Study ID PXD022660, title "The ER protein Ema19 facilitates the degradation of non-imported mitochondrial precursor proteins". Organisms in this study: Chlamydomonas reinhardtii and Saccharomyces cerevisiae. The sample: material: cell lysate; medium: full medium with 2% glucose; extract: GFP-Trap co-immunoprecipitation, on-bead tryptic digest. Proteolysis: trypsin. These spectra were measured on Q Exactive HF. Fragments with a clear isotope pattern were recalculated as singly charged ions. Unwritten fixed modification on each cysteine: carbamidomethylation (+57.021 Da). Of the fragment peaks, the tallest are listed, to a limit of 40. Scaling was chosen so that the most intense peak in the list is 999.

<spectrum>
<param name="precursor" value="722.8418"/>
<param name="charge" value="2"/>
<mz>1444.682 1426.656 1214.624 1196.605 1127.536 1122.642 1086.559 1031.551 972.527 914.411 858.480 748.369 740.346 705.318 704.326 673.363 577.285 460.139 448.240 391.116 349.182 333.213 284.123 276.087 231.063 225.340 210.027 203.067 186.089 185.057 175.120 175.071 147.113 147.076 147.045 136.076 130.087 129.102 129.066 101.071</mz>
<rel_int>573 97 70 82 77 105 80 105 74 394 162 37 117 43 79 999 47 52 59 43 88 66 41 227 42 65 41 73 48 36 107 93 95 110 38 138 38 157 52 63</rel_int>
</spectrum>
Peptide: DDQNNGKPNLSSR
How sure: confident, 99%
PTMs: none | Calculated monoisotopic mass: 1443.6702 Da | Cleavages seen: 7 of 12 | Source protein: Nucleoporin NUP157 (NUP157, P40064) | Location: 34-46 | Species: Saccharomyces cerevisiae | Residues the ladder does not order: G6-K7, P8-L10
Ion assignments: 175.120 [y_1]; 349.182 [y_3]; 673.363 [y_6]; 858.480 [y_8]; 972.527 [y_9]; 1086.559 [y_10]; 1214.624 [y_11]; 231.063 [b_2]; 1196.605 [y_11-H2O]; 203.067 [a_2]; 1444.682 [prec]; 101.071 [imm Q]